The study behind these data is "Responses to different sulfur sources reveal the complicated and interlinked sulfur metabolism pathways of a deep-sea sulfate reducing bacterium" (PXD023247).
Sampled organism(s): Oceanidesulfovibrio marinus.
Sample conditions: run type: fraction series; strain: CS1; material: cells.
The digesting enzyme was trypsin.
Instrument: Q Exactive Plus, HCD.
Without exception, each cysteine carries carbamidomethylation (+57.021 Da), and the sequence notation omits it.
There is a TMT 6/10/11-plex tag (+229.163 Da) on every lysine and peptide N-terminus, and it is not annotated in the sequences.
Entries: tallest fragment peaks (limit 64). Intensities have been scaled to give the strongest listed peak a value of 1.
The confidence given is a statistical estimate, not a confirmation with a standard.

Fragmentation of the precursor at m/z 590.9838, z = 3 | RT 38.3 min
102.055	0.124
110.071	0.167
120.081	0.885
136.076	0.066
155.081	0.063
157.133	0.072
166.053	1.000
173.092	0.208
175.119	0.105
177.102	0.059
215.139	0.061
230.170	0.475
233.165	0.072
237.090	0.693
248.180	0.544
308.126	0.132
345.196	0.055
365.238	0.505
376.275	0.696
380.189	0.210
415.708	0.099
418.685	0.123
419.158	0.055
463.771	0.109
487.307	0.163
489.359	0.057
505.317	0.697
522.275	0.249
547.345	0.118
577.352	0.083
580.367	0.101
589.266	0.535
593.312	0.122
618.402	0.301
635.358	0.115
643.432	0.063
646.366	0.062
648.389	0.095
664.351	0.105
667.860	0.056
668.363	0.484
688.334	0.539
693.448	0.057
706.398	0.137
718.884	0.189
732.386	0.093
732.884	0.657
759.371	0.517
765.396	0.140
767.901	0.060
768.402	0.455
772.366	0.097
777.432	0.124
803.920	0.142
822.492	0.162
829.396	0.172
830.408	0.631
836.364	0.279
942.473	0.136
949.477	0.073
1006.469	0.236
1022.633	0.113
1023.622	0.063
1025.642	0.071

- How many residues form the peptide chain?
  Residue count: 11.

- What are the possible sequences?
  M[Oxidation]ETNDLGFIEK - 99%

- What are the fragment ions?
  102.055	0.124 immonium E
110.071	0.167 ?
120.081	0.885 immonium F
136.076	0.066 ?
155.081	0.063 ?
157.133	0.072 ?
166.053	1.000 ?
173.092	0.208 ?
175.119	0.105 ?
177.102	0.059 ?
215.139	0.061 ?
230.170	0.475 tag ion
233.165	0.072 ?
237.090	0.693 ?
248.180	0.544 ?
308.126	0.132 ?
345.196	0.055 ?
365.238	0.505 ?
376.275	0.696 y1
380.189	0.210 ?
415.708	0.099 ?
418.685	0.123 ?
419.158	0.055 ?
463.771	0.109 ?
487.307	0.163 y2-H2O
489.359	0.057 ?
505.317	0.697 y2
522.275	0.249 ?
547.345	0.118 ?
577.352	0.083 ?
580.367	0.101 ?
589.266	0.535 ?
593.312	0.122 ?
618.402	0.301 y3
635.358	0.115 ?
643.432	0.063 ?
646.366	0.062 ?
648.389	0.095 ?
664.351	0.105 ?
667.860	0.056 ?
668.363	0.484 ?
688.334	0.539 ?
693.448	0.057 ?
706.398	0.137 ?
718.884	0.189 ?
732.386	0.093 ?
732.884	0.657 ?
759.371	0.517 ?
765.396	0.140 ?
767.901	0.060 ?
768.402	0.455 ?
772.366	0.097 b5-CH4SO
777.432	0.124 ?
803.920	0.142 ?
822.492	0.162 y5
829.396	0.172 ?
830.408	0.631 ?
836.364	0.279 b5
942.473	0.136 b7-CH4SO
949.477	0.073 ?
1006.469	0.236 b7
1022.633	0.113 ?
1023.622	0.063 ?
1025.642	0.071 ?